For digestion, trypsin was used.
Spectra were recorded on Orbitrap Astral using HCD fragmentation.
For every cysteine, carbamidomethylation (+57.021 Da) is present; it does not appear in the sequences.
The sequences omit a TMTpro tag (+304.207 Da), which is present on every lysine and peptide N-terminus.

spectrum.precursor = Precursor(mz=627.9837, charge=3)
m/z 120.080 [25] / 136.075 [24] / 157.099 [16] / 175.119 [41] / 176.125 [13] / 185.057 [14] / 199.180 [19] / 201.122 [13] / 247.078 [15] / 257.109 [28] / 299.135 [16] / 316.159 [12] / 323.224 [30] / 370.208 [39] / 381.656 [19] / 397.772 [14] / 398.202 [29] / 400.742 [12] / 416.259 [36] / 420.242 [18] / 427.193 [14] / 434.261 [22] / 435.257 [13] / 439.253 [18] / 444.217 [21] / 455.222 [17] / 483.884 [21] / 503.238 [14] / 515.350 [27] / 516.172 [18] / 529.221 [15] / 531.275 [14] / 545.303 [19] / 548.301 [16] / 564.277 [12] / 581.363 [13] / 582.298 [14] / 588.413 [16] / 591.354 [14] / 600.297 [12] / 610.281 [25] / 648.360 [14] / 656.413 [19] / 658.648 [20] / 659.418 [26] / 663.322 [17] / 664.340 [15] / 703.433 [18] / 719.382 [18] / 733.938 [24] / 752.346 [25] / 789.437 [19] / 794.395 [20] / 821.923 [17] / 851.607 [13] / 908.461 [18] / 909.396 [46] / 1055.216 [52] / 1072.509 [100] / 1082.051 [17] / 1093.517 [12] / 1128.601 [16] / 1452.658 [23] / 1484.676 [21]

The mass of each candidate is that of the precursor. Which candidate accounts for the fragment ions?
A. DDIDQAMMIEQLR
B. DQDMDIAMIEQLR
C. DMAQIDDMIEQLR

B - DQDMDIAMIEQLR.

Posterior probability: 99%
Annotation: y1 (175.119), y3 (416.259), b1 (420.242), b2-NH3 (531.275), y4 (545.303), b2 (548.301), b3 (663.322), y6 (789.437), b5 (909.396), b7 (1093.517)